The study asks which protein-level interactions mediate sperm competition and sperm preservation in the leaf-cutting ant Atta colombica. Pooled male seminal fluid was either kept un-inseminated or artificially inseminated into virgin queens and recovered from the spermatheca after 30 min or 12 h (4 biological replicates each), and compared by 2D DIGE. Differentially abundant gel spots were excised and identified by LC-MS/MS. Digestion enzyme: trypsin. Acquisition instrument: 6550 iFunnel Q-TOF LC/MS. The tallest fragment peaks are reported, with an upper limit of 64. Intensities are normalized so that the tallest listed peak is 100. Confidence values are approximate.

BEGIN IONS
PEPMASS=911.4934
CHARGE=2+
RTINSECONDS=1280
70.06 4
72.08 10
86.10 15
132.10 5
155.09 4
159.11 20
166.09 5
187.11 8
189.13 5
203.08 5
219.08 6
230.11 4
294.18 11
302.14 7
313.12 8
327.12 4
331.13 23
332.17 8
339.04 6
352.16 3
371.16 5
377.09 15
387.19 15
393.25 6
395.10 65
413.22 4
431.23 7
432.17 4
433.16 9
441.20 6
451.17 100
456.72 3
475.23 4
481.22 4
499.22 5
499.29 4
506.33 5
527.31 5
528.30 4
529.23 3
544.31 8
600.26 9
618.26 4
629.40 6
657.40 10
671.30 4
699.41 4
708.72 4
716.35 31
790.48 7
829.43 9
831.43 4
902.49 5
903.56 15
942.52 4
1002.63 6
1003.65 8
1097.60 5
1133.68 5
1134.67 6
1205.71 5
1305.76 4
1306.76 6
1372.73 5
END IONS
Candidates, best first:
1. SVDSQTAMVLVNAIVFK	99%
Modified residues: none; Formula: C81H136N20O25S; Mass error: +0.9 ppm; Intensity explained: 28%; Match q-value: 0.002; Order taken from the database: S1-V2, S4-Q5, V11-A13, F16-K17
Assignments: {"294.18": "y2", "393.25": "y3", "506.33": "y4", "790.48": "y7", "903.56": "y8", "1002.63": "y9", "1133.68": "y10", "1305.76": "y12", "187.11": "b2", "302.14": "b3", "618.26": "b6", "371.16": "b4-18", "499.22": "b5-18", "600.26": "b6-18", "671.30": "b7-18", "159.11": "a2", "902.49": "prec-18^2+", "432.17": "int. DSQT", "72.08": "Imm-V", "86.10": "Imm-L/I", "1134.67": "y10 isotope", "1306.76": "y12 isotope"}